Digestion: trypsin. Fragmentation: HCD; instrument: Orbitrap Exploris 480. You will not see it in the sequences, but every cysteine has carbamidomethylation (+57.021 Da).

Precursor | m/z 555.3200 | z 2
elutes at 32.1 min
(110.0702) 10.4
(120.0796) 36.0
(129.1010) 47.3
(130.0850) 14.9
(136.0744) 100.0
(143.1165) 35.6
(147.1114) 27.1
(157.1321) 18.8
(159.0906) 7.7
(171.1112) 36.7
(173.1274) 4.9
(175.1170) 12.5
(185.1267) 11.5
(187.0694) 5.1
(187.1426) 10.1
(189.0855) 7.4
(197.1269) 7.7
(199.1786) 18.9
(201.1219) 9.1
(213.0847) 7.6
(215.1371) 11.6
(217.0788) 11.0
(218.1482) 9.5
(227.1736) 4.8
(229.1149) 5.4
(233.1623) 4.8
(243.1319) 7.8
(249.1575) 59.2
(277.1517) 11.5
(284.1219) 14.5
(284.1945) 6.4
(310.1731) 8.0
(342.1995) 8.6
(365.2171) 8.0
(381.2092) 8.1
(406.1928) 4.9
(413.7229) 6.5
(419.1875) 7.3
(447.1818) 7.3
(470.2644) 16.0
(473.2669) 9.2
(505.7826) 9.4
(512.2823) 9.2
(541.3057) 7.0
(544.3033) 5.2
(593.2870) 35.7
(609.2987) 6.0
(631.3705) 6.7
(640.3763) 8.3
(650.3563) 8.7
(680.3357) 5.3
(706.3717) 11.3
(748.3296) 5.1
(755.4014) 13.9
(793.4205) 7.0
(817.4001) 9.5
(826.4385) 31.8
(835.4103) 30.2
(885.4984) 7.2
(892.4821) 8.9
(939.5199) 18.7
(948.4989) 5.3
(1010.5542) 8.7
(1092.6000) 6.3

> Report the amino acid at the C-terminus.
Lysine, symbol K.

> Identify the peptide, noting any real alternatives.
VALADKFFAK
Conf.: 99%

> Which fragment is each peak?
y1-H2O = 129.1010; b2 = 171.1112; F immonium = 120.0796; a2 = 143.1165; y7 = 826.4385; y1 = 147.1114; y8 = 939.5199; y1-NH3 = 130.0850; y6 = 755.4014; y2 = 218.1482; y9^2+ = 505.7826; y4 = 512.2823; y2-NH3 = 201.1219; b8 = 892.4821; y9 = 1010.5542; y5 = 640.3763; y3 = 365.2171; y7^2+ = 413.7229; b3 = 284.1945
Another precursor seems to contribute: YIELPDAYK [z=2] - b2 = 277.1517; y2 = 310.1731; y3 = 381.2092; b3 = 406.1928; y5 = 593.2870; y6 = 706.3717; y7 = 835.4103; y8 = 948.4989